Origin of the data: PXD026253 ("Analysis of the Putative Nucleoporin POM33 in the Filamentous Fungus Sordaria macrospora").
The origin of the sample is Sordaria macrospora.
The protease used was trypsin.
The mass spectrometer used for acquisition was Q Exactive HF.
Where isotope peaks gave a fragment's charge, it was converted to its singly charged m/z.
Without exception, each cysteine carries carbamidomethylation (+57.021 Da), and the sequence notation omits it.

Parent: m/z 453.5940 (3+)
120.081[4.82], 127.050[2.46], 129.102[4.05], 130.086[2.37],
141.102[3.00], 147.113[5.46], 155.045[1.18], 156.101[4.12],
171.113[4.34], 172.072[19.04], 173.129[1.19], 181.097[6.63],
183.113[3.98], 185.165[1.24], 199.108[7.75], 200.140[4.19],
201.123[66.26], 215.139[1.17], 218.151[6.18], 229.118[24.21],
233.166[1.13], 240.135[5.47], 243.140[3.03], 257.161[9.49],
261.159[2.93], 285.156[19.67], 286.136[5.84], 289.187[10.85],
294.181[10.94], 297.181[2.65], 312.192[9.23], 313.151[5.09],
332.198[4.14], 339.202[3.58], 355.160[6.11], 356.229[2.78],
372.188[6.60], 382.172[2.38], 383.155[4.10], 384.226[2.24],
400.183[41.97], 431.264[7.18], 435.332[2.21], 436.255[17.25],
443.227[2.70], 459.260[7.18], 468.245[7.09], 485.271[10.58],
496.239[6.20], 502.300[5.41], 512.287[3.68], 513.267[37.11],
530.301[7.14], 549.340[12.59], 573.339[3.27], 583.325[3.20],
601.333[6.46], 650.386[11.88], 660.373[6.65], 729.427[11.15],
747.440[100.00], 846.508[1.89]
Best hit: DIGNIVPTLFAAK
Conf.: 0.99
Other candidates: none
Mods: none
Formula: C63H103N15O18
Precursor error: -0.3 ppm
Intensity explained: 84%
Backbone bonds with an ion: 11 of 12
Protein match: Linoleate diol synthase (SMACR_09193, A0A8S9A3N1)
Position in protein: 808-820
Precursor neutral mass: 1357.760 Da
Peaks accounted for:
| m/z | ion |
|---|---|
| 120.081 | Imm-F |
| 129.102 | y1-H2O+ |
| 130.086 | y1-NH3+ |
| 147.113 | y1+ |
| 171.113 | int(IG) |
| 172.072 | int(GN) |
| 181.097 | int(PT-H2O) |
| 199.108 | int(PT) |
| 200.140 | y2-H2O+ |
| 201.123 | a2+ |
| 215.139 | int(TL) |
| 218.151 | y2+ |
| 229.118 | b2+ |
| 233.166 | int(LF-CO) |
| 261.159 | int(LF) |
| 285.156 | int(IGN) |
| 286.136 | b3+ |
| 289.187 | y3+ |
| 294.181 | int(PTL-H2O) |
| 312.192 | int(PTL) |
| 332.198 | int(LFA) |
| 372.188 | a4+ |
| 382.172 | b4-H2O+ |
| 383.155 | b4-NH3+ |
| 384.226 | int(GNIV) |
| 400.183 | b4+ |
| 436.255 | y4+ |
| 459.260 | int(PTLF) |
| 485.271 | a5+ |
| 496.239 | b5-NH3+ |
| 513.267 | b5+ |
| 530.301 | int(PTLFA) |
| 549.340 | y5+ |
| 601.333 | int(PTLFAA) |
| 650.386 | y6+ |
| 729.427 | y7-H2O+ |
| 747.440 | y7+ |
| 846.508 | y8+ |